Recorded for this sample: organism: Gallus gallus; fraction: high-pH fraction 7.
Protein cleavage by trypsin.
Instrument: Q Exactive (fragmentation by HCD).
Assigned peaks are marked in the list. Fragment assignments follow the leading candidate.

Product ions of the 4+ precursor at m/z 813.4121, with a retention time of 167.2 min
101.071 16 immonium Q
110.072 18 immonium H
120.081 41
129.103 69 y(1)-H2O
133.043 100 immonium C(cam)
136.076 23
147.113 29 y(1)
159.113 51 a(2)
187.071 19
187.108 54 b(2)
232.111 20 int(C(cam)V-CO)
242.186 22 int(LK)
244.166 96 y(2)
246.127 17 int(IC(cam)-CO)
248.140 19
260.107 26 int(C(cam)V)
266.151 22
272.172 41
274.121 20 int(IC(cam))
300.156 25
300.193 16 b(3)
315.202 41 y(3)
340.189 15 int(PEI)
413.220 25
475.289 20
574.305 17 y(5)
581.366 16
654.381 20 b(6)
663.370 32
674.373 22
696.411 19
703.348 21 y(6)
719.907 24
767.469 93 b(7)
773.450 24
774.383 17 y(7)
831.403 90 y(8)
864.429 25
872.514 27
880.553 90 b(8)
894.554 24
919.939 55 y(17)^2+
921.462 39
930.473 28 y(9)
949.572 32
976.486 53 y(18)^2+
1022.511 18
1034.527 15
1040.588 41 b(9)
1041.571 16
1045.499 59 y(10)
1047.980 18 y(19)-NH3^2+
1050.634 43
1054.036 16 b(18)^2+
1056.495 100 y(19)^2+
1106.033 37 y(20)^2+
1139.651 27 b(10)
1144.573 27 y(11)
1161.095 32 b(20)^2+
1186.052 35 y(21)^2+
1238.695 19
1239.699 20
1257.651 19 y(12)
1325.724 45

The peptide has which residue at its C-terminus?
K = lysine.

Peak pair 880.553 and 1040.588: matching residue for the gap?
Peak-to-peak difference 160.035; matches cysteine (C) with carbamidomethylation, residue mass 160.031.

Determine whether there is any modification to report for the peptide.
Yes. To report: carbamidomethylation on C9, carbamidomethylation on C11 and carbamidomethylation on C25.

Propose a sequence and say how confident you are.
SVLKPEIIC(cam)VC(cam)LNQDSHLVDVGAEC(cam)VAPK
Estimated confidence: 99%
Could also be: none in contention

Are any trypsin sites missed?
Missed sites: 0.